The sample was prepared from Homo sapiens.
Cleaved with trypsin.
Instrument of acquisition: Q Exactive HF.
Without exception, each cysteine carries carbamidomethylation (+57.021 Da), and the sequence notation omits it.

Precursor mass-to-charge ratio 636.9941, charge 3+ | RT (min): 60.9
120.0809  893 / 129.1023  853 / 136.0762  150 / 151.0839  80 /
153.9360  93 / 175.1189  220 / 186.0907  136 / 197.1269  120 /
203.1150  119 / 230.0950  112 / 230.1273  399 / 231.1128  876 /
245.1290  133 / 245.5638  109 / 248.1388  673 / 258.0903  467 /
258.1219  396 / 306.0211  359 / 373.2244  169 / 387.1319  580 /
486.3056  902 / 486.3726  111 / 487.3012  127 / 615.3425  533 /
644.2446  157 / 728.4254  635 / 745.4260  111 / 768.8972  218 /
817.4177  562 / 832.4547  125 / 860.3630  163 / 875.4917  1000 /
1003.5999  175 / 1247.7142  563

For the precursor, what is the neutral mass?
Subtract 1.00728 from the m/z and multiply the result by 3: 1907.960 Da.

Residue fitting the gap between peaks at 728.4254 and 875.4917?
A gap of 147.0663 fits phenylalanine (F), residue mass 147.0684.

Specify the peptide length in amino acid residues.
Peptide length = 15 residues.

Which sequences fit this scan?
QFPCEPFKFLEPTLR [almost certain, 99%]

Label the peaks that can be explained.
120.08 F immonium | 175.12 y1 | 230.10 internal PC-CO | 245.13 internal FP | 248.14 a2 | 258.09 internal PC | 258.12 b2-H2O | 373.22 internal PFK | 387.13 internal PCE | 486.31 y4 | 615.34 y5 | 644.24 b5-H2O | 728.43 y6 | 768.90 y12++ | 817.42 y13++ | 875.49 y7 | 1003.60 y8 | 1247.71 y10

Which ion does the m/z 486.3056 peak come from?
Assignment for m/z 486.3056: y4, i.e. the last 4 residues (PTLR), charge 1+.